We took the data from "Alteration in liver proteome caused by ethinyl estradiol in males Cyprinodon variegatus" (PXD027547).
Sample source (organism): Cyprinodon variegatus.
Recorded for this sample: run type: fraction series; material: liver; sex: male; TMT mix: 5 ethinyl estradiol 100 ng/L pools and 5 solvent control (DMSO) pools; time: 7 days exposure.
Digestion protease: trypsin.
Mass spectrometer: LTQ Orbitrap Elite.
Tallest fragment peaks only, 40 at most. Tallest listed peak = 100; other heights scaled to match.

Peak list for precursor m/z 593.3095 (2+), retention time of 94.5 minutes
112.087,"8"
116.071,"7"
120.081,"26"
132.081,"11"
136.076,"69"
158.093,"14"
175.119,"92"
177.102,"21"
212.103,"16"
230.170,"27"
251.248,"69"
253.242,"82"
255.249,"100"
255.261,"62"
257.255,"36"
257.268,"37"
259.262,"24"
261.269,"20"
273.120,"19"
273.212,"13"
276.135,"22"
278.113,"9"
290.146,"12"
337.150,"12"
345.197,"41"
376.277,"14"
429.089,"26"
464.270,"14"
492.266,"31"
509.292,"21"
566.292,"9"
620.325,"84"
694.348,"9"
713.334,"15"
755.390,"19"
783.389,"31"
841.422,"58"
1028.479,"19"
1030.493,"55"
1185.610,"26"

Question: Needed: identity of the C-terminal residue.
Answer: Arginine, R.

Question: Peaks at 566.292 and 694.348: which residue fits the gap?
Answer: The gap amounts to 128.056; the matching residue is glutamine (Q) at residue mass 128.059.

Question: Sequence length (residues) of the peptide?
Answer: Number of residues: 7.

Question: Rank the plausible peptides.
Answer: (tmt)-DFQYIDR [99%]

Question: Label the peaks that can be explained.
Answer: imm R-NH3 at 112.09, imm F at 120.08, imm Y at 136.08, y1-NH3 at 158.09, y1 at 175.12, whole tag at 230.17, y2-NH3 at 273.12, y2 at 290.15, b1 at 345.20, a2 at 464.27, b2 at 492.27, y4 at 566.29, b3 at 620.33, y5 at 694.35, a4 at 755.39, b4 at 783.39, y6 at 841.42, precursor at 1185.61

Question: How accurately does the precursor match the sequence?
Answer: Error in ppm: +1.3 (calculated m/z 593.3087).